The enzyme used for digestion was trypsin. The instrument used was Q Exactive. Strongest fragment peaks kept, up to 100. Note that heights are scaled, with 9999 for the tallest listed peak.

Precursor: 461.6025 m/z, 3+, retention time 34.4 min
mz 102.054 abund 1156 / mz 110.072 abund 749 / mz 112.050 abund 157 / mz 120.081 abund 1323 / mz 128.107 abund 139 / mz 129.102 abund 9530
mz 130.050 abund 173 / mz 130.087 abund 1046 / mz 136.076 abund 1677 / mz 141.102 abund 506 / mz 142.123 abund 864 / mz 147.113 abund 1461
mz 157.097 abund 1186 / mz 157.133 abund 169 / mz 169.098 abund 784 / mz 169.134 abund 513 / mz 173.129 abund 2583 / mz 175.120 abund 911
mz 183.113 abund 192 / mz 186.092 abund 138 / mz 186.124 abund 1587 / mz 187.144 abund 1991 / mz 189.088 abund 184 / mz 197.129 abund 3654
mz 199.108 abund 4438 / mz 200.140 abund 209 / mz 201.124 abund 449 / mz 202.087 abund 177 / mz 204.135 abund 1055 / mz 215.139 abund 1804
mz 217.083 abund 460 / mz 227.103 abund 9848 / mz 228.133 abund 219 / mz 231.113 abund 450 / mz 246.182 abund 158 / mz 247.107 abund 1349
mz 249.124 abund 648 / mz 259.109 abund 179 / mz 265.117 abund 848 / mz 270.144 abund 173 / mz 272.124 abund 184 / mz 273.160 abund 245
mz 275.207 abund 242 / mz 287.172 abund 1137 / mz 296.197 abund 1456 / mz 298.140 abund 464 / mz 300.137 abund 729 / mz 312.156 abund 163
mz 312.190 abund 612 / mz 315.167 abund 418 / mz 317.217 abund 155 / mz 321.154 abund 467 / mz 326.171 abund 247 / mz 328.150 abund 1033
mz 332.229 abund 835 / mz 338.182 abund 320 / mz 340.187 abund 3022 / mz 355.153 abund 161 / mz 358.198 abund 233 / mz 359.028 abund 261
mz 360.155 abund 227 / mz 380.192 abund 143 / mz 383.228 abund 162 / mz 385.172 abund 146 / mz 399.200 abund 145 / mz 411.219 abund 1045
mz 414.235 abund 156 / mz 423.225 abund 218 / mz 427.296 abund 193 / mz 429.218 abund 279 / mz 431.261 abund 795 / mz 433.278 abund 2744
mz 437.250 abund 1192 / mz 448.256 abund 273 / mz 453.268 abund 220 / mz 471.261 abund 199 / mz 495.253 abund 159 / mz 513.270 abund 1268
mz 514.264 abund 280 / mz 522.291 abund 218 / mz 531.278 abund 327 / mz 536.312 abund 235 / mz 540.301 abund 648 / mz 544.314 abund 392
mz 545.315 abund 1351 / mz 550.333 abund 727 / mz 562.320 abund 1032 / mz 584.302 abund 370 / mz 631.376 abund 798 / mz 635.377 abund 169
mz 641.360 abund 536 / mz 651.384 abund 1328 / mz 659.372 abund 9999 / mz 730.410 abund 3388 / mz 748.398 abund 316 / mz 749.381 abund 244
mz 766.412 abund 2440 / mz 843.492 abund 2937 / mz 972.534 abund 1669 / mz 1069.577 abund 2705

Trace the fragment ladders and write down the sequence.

The precursor is at m/z 461.6025, its charge is 3+, and its neutral mass is 1381.786 Da.

y ladder from the C-terminus, baseline water + proton = 19.018:
y1 147.113: +128.095 = K
y2 275.207: +128.094 = K
y3 332.229: +57.022 = G
y4 433.278: +101.049 = T
y5 562.320: +129.042 = E
y6 659.372: +97.052 = P
y7 730.410: +71.038 = A
y8 843.492: +113.082 = L/I
y9 972.534: +129.042 = E
Last y -> MH+ (whole peptide): 410.26 = a gap of unknown composition

b ions: N-terminus first, starting mass one proton (1.007):
b2 215.139: +214.132 = a gap that could be L/I + T
b 540.301: +325.162 = a gap of unknown composition

b 215.139 plus y 972.534 differs from the neutral mass plus two protons by 196.13 = a gap that could be P + V

That gives <gap 214.132><gap 196.13>ELAPETGKK; these steps do not settle the rest. Leu and Ile weigh the same, so both are written L.

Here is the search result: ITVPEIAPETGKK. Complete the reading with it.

The gap of 214.132 is IT, calculated 214.132.
The gap of 196.13 is VP, calculated 196.121.
The whole peptide comes to 1381.782 Da, against 1381.786 measured.

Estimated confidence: 99%
Labelled peaks:
  102.054 imm. E
  129.102 y1-H2O
  130.087 y1-NH3
  147.113 y1
  187.144 a2
  197.129 b2-H2O
  215.139 b2
  275.207 y2
  287.172 int TGK
  296.197 b3-H2O
  298.140 int APE
  326.171 int VPE
  328.150 int PET
  332.229 y3
  340.187 int PEI
  385.172 int PETG
  433.278 y4
  513.270 int PETGK
  522.291 b5-H2O
  540.301 b5
  544.314 y5-H2O
  562.320 y5
  635.377 b6-H2O
  641.360 y6-H2O
  659.372 y6
  730.410 y7
  843.492 y8
  972.534 y9